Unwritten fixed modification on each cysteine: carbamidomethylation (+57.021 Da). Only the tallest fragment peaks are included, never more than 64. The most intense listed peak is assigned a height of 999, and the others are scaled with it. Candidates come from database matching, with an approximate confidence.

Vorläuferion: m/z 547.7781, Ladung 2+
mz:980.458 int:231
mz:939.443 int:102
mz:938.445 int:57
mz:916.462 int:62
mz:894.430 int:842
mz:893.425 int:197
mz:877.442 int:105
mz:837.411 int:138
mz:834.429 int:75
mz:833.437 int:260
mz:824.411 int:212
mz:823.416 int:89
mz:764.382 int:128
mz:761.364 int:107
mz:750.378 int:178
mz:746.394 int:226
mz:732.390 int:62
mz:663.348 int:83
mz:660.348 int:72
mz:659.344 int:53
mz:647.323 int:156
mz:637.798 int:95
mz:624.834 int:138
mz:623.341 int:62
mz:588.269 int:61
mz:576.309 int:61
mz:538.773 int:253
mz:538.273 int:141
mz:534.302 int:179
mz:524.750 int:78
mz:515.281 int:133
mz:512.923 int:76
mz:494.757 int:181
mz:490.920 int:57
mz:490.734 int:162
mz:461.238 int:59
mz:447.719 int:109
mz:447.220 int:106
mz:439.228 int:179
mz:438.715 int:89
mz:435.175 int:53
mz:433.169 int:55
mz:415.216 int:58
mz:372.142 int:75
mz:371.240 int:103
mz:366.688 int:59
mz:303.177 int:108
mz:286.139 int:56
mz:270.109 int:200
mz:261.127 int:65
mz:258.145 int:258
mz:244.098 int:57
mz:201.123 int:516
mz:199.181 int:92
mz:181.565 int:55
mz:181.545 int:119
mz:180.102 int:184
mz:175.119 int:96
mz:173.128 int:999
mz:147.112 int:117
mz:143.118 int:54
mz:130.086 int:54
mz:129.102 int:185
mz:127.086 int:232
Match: SLGSSEYPVR (0.99)
Monoisotopic mass: 1093.5404 Da; Mass error: +1.1 ppm; Share of listed intensity explained: 41%; Bonds covered: 7 of 9; Protein match: Galactokinase (Galk1, Q9R0N0); Peptide ends: one end was not made by the enzyme; Stretches of unproven order: S1-L2, P8-V9
Matched peaks: 173.128 -> a2 | 175.119 -> y1 | 201.123 -> b2 | 258.145 -> b3 | 366.688 -> y6-H2O^2 | 371.240 -> y3 | 438.715 -> y8-H2O^2 | 447.719 -> y8^2 | 534.302 -> y4 | 538.773 -> precursor-H2O^2 | 663.348 -> y5 | 750.378 -> y6 | 837.411 -> y7 | 894.430 -> y8

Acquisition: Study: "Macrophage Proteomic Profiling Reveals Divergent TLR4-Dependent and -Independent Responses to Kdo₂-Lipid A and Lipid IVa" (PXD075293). The sample was taken from Mus musculus. Sample details: strain: immortalized bone-marrow-derived macrophages (iBMDM); material: cells; genotype: wild type; treatment: Pam3CSK4 priming then transfected Kdo2-lipid A (double stimulation); time: 6 h priming then 24 h transfection. The sample was digested using trypsin. Precursors were fragmented using HCD; instrument: LTQ Orbitrap Elite.